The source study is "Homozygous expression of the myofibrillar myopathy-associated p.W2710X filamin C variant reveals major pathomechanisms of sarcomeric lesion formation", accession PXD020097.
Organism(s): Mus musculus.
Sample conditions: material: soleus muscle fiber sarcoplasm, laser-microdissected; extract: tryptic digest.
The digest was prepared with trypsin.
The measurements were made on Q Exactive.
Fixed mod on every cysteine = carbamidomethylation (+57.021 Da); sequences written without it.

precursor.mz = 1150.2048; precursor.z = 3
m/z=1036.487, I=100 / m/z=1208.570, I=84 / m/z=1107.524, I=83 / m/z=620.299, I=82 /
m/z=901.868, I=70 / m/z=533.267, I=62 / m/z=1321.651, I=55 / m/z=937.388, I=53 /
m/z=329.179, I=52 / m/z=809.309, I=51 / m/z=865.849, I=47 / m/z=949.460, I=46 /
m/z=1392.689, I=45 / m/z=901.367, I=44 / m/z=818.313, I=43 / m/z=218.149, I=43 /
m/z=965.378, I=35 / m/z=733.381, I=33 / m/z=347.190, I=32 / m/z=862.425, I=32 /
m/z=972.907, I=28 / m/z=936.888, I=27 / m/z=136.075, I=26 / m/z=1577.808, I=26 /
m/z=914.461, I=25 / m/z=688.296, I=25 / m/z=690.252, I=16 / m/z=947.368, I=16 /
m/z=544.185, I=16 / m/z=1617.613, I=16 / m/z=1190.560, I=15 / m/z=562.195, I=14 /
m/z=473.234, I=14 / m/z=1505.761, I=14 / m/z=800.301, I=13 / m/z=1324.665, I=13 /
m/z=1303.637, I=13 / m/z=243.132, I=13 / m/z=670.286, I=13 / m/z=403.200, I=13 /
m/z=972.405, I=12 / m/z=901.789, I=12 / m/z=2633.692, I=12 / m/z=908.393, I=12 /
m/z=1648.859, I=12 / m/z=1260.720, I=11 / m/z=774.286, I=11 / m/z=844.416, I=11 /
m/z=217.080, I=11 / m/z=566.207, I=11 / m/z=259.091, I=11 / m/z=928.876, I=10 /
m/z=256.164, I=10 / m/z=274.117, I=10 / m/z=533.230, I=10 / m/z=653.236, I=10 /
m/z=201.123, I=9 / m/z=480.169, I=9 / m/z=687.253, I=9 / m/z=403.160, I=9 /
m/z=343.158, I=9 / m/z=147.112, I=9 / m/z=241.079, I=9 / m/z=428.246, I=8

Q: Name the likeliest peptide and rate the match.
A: SSEEEQQFSSEDYALAAALALTASSELSWEAK [99%]

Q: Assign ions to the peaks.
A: 136.075 Imm-Y; 147.112 y1; 201.123 y2-NH3; 217.080 internal SE; 218.149 y2; 241.079 internal EE-H2O; 243.132 internal EL; 256.164 internal ALA; 259.091 internal EE; 274.117 internal SW; 329.179 y3-H2O; 347.190 y3; 403.160 internal SWE; 533.230 internal EQQF; 533.267 y4; 544.185 b5-H2O; 562.195 b5; 620.299 y5; 690.252 b6; 733.381 y6; 800.301 b7-H2O; 818.313 b7; 844.416 y7-H2O; 862.425 y7; 937.388 a8; 947.368 b8-H2O; 949.460 y8; 965.378 b8; 1036.487 y9; 1107.524 y10; 1190.560 y11-H2O; 1208.570 y11; 1303.637 y12-H2O; 1321.651 y12; 1392.689 y13; 1505.761 y14; 1617.613 b14